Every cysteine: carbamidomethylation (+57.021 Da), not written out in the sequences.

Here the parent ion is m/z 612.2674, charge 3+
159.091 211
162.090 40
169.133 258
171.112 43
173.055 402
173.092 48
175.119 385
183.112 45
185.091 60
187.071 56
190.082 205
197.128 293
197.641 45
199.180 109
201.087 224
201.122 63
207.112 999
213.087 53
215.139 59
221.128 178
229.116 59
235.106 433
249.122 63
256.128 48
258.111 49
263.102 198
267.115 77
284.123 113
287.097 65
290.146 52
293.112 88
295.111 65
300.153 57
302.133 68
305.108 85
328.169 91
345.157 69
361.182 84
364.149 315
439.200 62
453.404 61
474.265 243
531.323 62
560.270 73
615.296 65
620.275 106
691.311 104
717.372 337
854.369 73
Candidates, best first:
* SFEPVMYEVAETFDGN 90%
Formula: C82H115N17O29S
Calculated mass: 1833.7767 Da
Mass error: +2.0 ppm
Backbone bonds with an ion: 7 of 15
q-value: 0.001
Source protein: Antibiotic biosynthesis monooxygenase domain protein (SPO0462, Q5LW80)
Taxon: Ruegeria pomeroyi
Measured neutral mass: 1833.780 Da
Residues the ladder does not order: S1-F2, P4-V5, E8-F13, G15-N16
Explained peaks: 173.055 = y2-NH3, 190.082 = y2, 207.112 = a2, 235.106 = b2, 284.123 = int(AET-H2O), 287.097 = y3-H2O, 300.153 = int(EVA), 302.133 = int(AET), 305.108 = y3, 328.169 = int(PVM), 364.149 = b3, 560.270 = b5, 620.275 = int(PVMYE), 691.311 = b6, 854.369 = b7

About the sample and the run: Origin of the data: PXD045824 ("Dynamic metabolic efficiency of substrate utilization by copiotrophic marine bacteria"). Species in the dataset: Alteromonas macleodii and Ruegeria pomeroyi DSS-3. The sample: strain: DSS-3; material: cells; medium: acetate. Proteolysis was carried out with trypsin. The mass spectrometer used for acquisition was Orbitrap Fusion.